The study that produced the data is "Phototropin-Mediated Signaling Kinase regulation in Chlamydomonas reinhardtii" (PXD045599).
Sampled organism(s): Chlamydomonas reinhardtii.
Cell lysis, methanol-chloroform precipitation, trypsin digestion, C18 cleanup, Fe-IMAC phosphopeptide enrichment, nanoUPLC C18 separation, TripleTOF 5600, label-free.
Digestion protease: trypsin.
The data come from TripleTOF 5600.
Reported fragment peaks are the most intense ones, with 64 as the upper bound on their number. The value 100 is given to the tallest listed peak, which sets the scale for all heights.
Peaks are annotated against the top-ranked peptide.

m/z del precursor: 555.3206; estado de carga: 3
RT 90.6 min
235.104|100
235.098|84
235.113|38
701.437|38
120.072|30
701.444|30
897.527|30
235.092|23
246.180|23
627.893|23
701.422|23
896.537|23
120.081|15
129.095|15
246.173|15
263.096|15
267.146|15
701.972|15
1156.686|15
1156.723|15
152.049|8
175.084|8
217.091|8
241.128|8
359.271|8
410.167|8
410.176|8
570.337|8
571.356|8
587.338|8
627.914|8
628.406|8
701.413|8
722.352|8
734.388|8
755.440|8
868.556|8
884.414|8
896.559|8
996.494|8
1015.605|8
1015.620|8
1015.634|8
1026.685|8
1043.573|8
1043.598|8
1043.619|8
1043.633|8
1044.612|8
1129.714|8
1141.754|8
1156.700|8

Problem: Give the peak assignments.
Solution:
235.10: a(2)
246.18: y(2)
627.89: y(11)++
701.42: y(12)++
120.08: F immonium
359.27: y(3)
410.17: b(3)
571.36: y(10)++
996.49: b(8)
1026.69: y(9)

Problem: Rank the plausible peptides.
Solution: DFFLDTTRLPVIKV
Assignment confidence: 99%

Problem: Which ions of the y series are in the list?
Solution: y2, y3, y9, y10, y11 and y12.